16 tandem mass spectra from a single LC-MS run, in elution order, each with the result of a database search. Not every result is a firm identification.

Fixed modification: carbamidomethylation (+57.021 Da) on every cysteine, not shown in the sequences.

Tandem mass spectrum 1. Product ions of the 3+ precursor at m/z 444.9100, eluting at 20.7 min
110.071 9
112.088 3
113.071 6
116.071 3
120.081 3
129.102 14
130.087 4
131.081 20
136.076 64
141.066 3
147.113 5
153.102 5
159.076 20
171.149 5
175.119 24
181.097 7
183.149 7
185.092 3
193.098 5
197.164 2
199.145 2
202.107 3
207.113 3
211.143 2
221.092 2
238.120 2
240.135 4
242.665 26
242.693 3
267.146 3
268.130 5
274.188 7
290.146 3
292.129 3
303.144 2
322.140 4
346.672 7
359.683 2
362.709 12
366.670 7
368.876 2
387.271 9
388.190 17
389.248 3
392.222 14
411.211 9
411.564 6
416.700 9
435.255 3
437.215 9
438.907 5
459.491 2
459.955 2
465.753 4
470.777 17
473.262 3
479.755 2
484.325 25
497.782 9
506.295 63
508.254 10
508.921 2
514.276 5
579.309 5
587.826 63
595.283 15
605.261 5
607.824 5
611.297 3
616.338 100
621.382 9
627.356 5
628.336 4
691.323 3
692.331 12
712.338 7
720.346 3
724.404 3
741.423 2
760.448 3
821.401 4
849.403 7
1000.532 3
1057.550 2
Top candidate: TGYAYRHPLVR, 99%
PTMs: none
Formula: C61H93N19O15
Theoretical neutral mass: 1331.7099 Da
Error: -1.3 ppm
Peak annotations:
110.071 imm(H)
112.088 imm(R-NH3)
131.081 a2
136.076 imm(Y)
141.066 b2-H2O
159.076 b2
175.119 y1
183.149 internal PL-CO
193.098 internal GY-CO
211.143 internal PL
221.092 internal GY
242.665 y4(2+)
274.188 y2
292.129 internal GYA
322.140 b3
387.271 y3
389.248 y6(2+)
392.222 y9(3+)
438.907 prec-H2O(3+)
470.777 y7(2+)
484.325 y4
497.782 y8-NH3(2+)
506.295 y8(2+)
579.309 y9-NH3(2+)
587.826 y9(2+)
607.824 y10-NH3(2+)
616.338 y10(2+)
621.382 y5
712.338 b6
821.401 a7
849.403 b7

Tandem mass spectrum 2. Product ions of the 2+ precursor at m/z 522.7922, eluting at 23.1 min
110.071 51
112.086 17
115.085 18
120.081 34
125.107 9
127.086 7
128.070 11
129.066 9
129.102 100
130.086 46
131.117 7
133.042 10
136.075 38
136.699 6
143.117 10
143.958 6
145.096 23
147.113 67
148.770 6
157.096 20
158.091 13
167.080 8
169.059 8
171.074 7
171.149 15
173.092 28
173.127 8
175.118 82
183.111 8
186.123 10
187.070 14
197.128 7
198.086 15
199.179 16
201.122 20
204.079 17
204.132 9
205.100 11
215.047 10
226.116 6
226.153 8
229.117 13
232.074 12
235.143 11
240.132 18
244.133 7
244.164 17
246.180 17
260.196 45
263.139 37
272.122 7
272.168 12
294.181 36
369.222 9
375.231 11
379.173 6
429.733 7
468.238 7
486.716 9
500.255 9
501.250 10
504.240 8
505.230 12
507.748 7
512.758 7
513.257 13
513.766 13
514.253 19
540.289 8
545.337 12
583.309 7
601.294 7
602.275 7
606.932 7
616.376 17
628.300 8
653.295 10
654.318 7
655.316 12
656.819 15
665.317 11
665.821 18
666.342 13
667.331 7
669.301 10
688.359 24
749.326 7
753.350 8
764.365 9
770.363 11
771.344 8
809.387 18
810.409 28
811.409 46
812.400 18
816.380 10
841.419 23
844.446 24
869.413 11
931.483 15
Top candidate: not identified

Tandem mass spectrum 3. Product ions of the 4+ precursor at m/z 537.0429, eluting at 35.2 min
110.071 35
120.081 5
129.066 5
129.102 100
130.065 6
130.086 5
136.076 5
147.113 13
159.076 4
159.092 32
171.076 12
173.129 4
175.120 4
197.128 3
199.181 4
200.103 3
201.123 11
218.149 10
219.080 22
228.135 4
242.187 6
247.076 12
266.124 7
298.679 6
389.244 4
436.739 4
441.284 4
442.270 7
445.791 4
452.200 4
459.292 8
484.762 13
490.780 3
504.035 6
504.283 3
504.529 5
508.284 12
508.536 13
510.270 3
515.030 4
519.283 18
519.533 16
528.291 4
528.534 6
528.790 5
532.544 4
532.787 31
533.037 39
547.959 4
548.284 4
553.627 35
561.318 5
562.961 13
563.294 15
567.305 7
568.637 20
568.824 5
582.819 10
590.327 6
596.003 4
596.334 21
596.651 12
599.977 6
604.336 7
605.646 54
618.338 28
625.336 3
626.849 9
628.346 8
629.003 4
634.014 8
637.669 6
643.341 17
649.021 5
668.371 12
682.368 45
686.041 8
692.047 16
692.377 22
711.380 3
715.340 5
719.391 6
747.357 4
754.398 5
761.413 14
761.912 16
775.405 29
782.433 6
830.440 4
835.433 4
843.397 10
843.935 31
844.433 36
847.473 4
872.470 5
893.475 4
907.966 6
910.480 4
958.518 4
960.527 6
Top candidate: DMIARPRQPVAQWHQLKA, 99%
PTMs: none
Formula: C95H153N31O24S
Theoretical neutral mass: 2144.1425 Da
Error: -0.0 ppm
Peak annotations:
110.071 imm(H)
159.092 imm(W)
201.123 y2-NH3
218.149 y2
219.080 a2
247.076 b2
298.679 y5(2+)
441.284 y4-H2O
442.270 y4-NH3
459.292 y4
484.762 b8(2+)
508.284 y17(4+)
508.536 y17(4+) isotope
532.544 prec-H2O(4+)
532.787 prec-NH3(4+)
533.037 prec-NH3(4+) isotope
562.961 b14(3+)
563.294 b14(3+) isotope
582.819 b10(2+)
596.003 y15(3+)
605.646 b15(3+)
618.338 b11(2+)
643.341 b16(3+)
682.368 b12(2+)
686.041 b17(3+)
775.405 b13(2+)
782.433 y6
835.433 b14-NH3(2+)
843.935 b14(2+)
844.433 b14(2+) isotope
907.966 b15(2+)
910.480 y7

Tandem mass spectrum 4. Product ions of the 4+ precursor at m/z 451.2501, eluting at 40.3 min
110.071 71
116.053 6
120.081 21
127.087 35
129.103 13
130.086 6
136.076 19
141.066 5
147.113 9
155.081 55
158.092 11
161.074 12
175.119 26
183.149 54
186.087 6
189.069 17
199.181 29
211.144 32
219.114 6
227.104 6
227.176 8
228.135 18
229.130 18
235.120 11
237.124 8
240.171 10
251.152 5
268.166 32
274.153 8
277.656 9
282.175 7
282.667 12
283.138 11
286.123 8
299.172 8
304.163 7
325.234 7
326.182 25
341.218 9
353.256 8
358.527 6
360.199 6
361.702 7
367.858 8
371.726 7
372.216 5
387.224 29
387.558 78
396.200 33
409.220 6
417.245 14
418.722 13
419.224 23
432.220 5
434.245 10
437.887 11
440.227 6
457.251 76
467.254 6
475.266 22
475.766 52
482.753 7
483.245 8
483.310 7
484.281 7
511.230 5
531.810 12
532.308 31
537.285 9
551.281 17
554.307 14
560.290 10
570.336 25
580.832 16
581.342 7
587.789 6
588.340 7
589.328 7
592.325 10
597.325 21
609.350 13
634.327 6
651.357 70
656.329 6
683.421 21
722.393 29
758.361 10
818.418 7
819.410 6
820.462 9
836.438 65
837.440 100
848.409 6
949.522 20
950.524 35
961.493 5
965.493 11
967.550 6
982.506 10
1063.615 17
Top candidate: QQRPVPEFHLLPGQR, 99%
PTMs: none
Formula: C81H128N26O21
Theoretical neutral mass: 1800.9747 Da
Error: -1.9 ppm
Peak annotations:
110.071 imm(H)
120.081 imm(F)
158.092 y1-NH3
175.119 y1
229.130 y4(2+)
268.166 internal LPG
283.138 internal PGQ
360.199 y3
387.224 y13(4+)
396.200 b3-NH3
409.220 b7-H2O(2+)
440.227 y4-NH3
457.251 y4
475.766 y8-NH3(2+)
482.753 b8-H2O(2+)
483.245 b8-NH3(2+)
484.281 y8(2+)
511.230 internal PEFH
551.281 b9-H2O(2+)
560.290 b9(2+)
570.336 y5
592.325 b5-NH3
597.325 y10(2+)
609.350 b5
683.421 y6
818.418 b7-NH3
950.524 y8-NH3
965.493 b8-NH3
967.550 y8
982.506 b8

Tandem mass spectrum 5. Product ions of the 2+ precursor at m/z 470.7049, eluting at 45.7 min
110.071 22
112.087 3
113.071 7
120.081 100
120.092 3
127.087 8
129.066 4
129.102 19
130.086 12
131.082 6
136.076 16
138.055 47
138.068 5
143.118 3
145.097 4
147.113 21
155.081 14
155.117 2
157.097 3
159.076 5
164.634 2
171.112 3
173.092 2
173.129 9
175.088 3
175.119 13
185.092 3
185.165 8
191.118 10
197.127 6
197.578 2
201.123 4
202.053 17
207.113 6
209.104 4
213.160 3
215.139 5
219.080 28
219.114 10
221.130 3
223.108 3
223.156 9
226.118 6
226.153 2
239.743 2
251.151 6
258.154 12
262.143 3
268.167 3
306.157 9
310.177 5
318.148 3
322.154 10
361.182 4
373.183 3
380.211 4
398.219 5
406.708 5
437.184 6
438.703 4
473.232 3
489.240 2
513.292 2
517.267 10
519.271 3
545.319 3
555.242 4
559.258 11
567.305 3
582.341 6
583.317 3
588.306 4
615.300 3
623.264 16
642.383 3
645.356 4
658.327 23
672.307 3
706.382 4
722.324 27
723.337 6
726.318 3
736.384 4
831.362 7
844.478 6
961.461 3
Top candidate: AM(ox)VWDM(ox)R, 90%
PTMs: oxidation on M2 and oxidation on M6
Formula: C39H61N11O12S2
Theoretical neutral mass: 939.3943 Da
Error: +1.0 ppm
Peak annotations:
112.087 imm(R-NH3)
155.081 b2-CH4SO
175.119 y1
219.080 b2
258.154 y2-CH4SO
318.148 b3
322.154 y2
373.183 y3-CH4SO
437.184 y3
438.703 prec-CH4SO(2+)
623.264 y4
658.327 y5-CH4SO
722.324 y5

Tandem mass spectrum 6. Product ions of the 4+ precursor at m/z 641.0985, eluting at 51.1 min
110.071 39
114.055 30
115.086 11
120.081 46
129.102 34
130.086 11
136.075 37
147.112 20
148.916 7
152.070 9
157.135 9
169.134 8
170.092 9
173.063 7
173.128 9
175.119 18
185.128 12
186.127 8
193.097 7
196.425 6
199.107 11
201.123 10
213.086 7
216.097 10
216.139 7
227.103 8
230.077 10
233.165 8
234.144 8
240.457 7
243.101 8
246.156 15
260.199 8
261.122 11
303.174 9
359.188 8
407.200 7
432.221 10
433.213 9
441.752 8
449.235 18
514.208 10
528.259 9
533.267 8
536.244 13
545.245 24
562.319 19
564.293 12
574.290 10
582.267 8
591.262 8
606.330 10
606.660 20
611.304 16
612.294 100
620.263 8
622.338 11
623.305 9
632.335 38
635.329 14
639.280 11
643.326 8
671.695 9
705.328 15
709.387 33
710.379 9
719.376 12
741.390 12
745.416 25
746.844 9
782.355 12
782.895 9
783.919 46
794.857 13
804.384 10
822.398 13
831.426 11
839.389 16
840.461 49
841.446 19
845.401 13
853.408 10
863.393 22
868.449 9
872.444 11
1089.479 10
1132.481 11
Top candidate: GRLQLEIRAPTSDEIHITVGEAR, 90%
PTMs: none
Formula: C109H185N35O36
Theoretical neutral mass: 2560.3721 Da
Error: -2.8 ppm
Peak annotations:
110.071 imm(H)
175.119 y1
246.156 y2
432.221 y4
441.752 y8(2+)
606.330 b16(3+)
606.660 b16(3+) isotope
622.338 y17(3+)
632.335 y6
710.379 b13-H2O(2+)
745.416 y7
783.919 b14(2+)
840.461 b15(2+)

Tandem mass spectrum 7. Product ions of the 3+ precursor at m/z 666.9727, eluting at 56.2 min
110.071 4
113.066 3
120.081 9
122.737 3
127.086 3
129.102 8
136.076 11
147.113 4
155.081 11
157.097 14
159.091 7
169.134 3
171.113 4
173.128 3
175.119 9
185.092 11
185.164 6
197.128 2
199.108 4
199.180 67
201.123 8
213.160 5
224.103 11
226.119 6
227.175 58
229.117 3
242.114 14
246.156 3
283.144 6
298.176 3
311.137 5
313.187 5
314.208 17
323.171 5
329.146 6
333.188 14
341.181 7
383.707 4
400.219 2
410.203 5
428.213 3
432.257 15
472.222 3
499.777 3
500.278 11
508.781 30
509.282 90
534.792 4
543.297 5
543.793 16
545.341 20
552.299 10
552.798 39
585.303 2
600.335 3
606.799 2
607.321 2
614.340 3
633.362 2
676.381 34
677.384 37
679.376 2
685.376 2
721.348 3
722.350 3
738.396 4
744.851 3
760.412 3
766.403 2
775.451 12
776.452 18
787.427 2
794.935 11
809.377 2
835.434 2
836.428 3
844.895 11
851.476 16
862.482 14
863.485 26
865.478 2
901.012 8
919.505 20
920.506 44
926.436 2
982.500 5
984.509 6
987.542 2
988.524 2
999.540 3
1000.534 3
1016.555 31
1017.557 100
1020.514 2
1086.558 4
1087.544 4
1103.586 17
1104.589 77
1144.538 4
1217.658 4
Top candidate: FYAEFESLMDPSRNHR, 90%
PTMs: none
Formula: C88H127N25O27S
Theoretical neutral mass: 1997.9054 Da
Error: -4.6 ppm
Peak annotations:
110.071 imm(H)
120.081 imm(F)
136.076 imm(Y)
175.119 y1
283.144 a2
311.137 b2
383.707 y6(2+)
606.799 y10(2+)
744.851 y12(2+)
766.403 y6
809.377 y13(2+)
844.895 y14(2+)
926.436 y15(2+)
Further peaks fit a co-eluting peptide: LLSPGSVMLVSAR, charge 2, m/z 665.38; its peaks: b2 227.175, y2 246.156, b3 314.208, y3 333.188, y4 432.257, y5 545.341, y6 676.381, y7 775.451, y8 862.482, y9 919.505, y10 1016.555, y11 1103.586

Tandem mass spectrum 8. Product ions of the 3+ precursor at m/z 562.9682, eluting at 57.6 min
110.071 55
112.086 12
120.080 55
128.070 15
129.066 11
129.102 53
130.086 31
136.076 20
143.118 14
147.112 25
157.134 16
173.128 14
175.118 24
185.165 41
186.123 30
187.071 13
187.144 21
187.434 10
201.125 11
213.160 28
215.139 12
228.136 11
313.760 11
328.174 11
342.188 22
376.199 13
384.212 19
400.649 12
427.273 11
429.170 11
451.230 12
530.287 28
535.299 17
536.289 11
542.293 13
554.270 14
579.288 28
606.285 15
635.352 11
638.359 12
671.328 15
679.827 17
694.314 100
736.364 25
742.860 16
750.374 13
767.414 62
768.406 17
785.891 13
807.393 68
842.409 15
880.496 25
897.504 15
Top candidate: ANRLPTNLLDQFER, 99%
PTMs: none
Formula: C73H119N23O23
Theoretical neutral mass: 1685.8849 Da
Error: -1.3 ppm
Peak annotations:
112.086 imm(R-NH3)
120.080 imm(F)
175.118 y1
228.136 b4(2+)
342.188 b3
384.212 b7(2+)
451.230 y3
535.299 b5-NH3
579.288 y4
694.314 y5
767.414 b7
807.393 y6
880.496 b8

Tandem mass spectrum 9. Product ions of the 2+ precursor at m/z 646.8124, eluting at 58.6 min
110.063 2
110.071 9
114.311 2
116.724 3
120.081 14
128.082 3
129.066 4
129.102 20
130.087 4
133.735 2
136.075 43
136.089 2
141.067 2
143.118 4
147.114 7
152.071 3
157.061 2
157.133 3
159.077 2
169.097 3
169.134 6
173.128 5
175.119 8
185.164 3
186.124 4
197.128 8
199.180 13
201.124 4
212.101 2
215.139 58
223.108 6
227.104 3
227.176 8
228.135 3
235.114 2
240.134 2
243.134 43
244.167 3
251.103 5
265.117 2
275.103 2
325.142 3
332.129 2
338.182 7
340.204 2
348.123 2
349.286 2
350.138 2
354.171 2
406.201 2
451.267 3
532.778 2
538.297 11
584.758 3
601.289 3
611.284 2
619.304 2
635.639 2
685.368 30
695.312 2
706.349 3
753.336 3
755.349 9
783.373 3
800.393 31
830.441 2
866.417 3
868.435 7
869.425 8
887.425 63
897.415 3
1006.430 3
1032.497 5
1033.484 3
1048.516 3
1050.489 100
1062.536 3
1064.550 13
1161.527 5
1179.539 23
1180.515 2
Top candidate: LEYSDFSIRY, 99%
PTMs: none
Formula: C60H85N13O19
Theoretical neutral mass: 1291.6085 Da
Error: +1.4 ppm
Peak annotations:
120.081 imm(F)
136.075 imm(Y)
173.128 internal SI-CO
201.124 internal SI
215.139 a2
223.108 internal YS-CO
243.134 b2
251.103 internal YS
338.182 y2
406.201 b3
451.267 y3
538.297 y4
685.368 y5
783.373 y6-NH3
800.393 y6
887.425 y7
1050.489 y8
1161.527 y9-H2O
1179.539 y9

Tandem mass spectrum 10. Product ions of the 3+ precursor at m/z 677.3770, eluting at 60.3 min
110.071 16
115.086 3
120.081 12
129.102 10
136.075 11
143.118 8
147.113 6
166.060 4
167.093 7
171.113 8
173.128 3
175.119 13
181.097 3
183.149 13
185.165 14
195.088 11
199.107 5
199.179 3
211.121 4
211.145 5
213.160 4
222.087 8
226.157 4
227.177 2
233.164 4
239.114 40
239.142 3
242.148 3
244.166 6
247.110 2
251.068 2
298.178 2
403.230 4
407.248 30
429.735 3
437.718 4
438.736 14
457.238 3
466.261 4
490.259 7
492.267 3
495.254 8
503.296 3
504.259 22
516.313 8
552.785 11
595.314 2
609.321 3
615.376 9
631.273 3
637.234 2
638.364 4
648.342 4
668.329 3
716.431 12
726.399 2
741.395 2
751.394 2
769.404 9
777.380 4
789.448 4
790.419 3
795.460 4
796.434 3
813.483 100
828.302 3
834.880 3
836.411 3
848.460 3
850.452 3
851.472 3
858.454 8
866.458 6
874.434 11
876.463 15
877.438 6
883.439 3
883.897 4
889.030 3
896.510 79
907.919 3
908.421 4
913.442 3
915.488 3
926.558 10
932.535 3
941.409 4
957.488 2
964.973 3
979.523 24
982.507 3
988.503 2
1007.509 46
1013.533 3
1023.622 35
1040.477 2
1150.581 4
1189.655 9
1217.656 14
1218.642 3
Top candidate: THPRPSISMPLPTVLLDR, 99%
PTMs: none
Formula: C90H152N26O25S
Theoretical neutral mass: 2029.1143 Da
Error: -2.5 ppm
Peak annotations:
110.071 imm(H)
171.113 internal PT-CO
175.119 y1
181.097 internal PT-H2O
183.149 internal PL-CO
185.165 internal VL-CO
199.107 internal PT
199.179 internal LL-CO
211.121 a2
211.145 internal PL
213.160 internal VL
227.177 internal LL
239.114 b2
298.178 internal PSI
403.230 y3
407.248 y7(2+)
429.735 b8-H2O(2+)
438.736 b8(2+)
492.267 b4
495.254 b9-H2O(2+)
504.259 b9(2+)
516.313 y4
552.785 b10(2+)
609.321 b11(2+)
615.376 y5
638.364 internal PRPSIS
716.431 y6
789.448 b7
795.460 y7-H2O
813.483 y7
858.454 b8-H2O
876.463 b8
896.510 y16(2+)
926.558 y8
1007.509 b9
1023.622 y9
1189.655 a11
1217.656 b11

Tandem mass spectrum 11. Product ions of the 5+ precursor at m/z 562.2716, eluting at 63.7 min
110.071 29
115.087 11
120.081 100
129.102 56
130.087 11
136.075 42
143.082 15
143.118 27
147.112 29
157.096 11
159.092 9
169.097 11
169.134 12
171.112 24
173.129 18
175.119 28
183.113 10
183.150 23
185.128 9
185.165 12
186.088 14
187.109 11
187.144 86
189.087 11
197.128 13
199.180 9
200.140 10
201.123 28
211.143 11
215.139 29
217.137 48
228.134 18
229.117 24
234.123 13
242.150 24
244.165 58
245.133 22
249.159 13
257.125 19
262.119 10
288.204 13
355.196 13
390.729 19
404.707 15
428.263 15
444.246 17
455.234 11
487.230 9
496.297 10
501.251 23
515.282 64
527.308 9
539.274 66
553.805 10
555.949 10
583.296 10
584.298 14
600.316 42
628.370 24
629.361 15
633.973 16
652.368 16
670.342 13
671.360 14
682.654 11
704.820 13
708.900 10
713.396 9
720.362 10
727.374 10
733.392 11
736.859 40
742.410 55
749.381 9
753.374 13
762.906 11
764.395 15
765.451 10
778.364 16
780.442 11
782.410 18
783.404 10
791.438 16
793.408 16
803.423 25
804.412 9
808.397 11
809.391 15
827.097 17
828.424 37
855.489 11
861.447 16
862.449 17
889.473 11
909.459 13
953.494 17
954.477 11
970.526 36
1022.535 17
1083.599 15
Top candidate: STLMDTLFNTKFESDPATHNEPGVR, 90%
PTMs: none
Formula: C121H187N33O42S
Theoretical neutral mass: 2806.3232 Da
Error: -0.6 ppm
Peak annotations:
110.071 imm(H)
120.081 imm(F)
175.119 y1
189.087 b2
404.707 y7(2+)
428.263 y4
455.234 y8(2+)
539.274 y10(2+)
671.360 y6
682.654 y18(3+)
704.820 y13(2+)
720.362 y19(3+)
778.364 y14(2+)
808.397 y7
909.459 y8
Further peaks fit a co-eluting peptide: MIAGQVLDINLAAEPK, charge 3, m/z 561.64; its peaks: y1 147.112, y2 244.165, b2 245.133, y4 444.246, b5 501.251, y5 515.282, b6 600.316, y6 628.370, y7 742.410, b8 828.424, y8 855.489, y9 970.526, y10 1083.599

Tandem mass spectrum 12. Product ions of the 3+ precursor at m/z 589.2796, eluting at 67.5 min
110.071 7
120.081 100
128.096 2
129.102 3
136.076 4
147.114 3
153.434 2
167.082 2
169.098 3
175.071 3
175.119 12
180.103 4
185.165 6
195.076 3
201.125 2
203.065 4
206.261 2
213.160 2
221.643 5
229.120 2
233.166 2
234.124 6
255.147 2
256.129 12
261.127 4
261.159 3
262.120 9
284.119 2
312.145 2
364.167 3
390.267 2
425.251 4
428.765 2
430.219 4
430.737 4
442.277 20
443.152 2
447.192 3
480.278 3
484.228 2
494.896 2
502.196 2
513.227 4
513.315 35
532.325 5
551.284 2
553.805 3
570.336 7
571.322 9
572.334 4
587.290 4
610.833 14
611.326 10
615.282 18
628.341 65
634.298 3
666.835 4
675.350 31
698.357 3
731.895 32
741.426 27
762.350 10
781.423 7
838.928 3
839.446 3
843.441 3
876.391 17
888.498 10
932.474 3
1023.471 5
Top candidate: unidentified

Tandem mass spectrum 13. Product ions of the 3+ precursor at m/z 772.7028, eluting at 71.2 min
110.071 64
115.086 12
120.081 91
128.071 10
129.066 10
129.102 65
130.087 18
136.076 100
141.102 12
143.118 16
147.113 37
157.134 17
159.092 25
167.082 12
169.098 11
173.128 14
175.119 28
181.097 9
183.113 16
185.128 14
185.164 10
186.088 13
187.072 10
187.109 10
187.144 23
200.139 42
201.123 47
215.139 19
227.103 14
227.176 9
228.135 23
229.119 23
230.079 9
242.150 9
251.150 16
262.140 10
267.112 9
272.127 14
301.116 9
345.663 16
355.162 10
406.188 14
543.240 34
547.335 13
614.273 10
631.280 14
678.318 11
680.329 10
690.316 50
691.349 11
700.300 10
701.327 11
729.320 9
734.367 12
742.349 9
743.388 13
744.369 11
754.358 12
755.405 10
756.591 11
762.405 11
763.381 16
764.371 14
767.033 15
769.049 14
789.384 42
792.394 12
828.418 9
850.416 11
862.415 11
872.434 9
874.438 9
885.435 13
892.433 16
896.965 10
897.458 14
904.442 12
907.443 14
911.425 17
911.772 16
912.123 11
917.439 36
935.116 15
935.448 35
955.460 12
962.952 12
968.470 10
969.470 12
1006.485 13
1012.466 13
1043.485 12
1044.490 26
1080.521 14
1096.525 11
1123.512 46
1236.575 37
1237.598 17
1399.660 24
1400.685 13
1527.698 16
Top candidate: DLYMLRDSELYQVFHACR, 99%
PTMs: only the fixed ones
Formula: C102H154N28O30S2
Theoretical neutral mass: 2315.0827 Da
Error: +1.7 ppm
Peak annotations:
110.071 imm(H)
120.081 imm(F)
136.076 imm(Y)
175.119 y1
200.139 internal QV-CO
201.123 a2
228.135 internal QV
229.119 b2
272.127 y4(2+)
345.663 y5(2+)
406.188 y3
543.240 y4
690.316 y5
764.371 b12(2+)
767.033 prec-NH3(3+)
789.384 y6
792.394 b6
897.458 y14(2+)
907.443 b7
917.439 y7
962.952 y15(2+)
1044.490 y16(2+)
1080.521 y8
1123.512 b9
1236.575 b10
1399.660 b11
1527.698 b12

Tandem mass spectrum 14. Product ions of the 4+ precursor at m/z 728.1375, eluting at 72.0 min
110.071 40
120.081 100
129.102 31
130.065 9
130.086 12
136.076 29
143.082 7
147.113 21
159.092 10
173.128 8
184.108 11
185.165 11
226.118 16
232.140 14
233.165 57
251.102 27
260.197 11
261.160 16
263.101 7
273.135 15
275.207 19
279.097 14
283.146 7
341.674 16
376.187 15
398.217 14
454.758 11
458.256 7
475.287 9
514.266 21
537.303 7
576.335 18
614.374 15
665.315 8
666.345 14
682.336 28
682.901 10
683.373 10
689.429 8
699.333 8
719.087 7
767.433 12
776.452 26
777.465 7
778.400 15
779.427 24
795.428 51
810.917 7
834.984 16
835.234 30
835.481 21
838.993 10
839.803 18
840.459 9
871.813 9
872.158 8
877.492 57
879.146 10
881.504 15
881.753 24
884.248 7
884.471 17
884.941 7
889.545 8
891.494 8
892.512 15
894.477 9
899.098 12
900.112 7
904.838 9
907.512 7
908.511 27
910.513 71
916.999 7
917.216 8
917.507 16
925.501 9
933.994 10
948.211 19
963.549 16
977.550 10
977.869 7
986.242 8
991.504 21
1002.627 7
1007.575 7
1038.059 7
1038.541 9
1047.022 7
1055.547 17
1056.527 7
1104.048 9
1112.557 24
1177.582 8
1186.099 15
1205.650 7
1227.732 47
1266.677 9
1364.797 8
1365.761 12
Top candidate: unassigned

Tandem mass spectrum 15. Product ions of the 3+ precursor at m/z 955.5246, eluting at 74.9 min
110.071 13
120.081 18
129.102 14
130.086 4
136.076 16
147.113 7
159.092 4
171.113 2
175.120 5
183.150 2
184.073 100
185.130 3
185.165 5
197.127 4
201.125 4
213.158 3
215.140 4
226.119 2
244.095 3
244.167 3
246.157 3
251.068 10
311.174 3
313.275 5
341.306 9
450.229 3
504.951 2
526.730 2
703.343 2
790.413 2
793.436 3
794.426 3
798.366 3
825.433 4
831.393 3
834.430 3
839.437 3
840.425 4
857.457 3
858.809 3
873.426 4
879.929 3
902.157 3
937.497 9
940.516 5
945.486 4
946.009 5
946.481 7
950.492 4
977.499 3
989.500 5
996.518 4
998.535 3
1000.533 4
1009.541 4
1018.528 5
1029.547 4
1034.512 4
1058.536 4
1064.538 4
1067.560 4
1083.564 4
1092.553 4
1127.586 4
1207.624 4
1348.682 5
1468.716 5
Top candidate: unknown

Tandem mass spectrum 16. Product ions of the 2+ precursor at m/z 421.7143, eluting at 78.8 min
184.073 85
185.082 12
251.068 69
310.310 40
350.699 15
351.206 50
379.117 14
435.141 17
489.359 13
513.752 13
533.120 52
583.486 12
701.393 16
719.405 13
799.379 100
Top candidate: unknown

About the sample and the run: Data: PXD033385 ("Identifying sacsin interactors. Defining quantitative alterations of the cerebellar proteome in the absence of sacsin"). The study covers Homo sapiens and Mus musculus. Mouse cerebellum lysed in 8 M urea, in-solution trypsin digestion, label-free nLC-ESI-MS/MS on Orbitrap Exploris 480; sacsin immunoprecipitation eluates from differentiated SH-SY5Y cells analysed on Q Exactive HF. Sample conditions: strain: C57BL/6; material: cerebellum; genotype: wild type; extract: whole tissue lysate (8 M urea); method: Orbitrap Exploris 480. Protease for the digest: trypsin. Fragmentation type: HCD.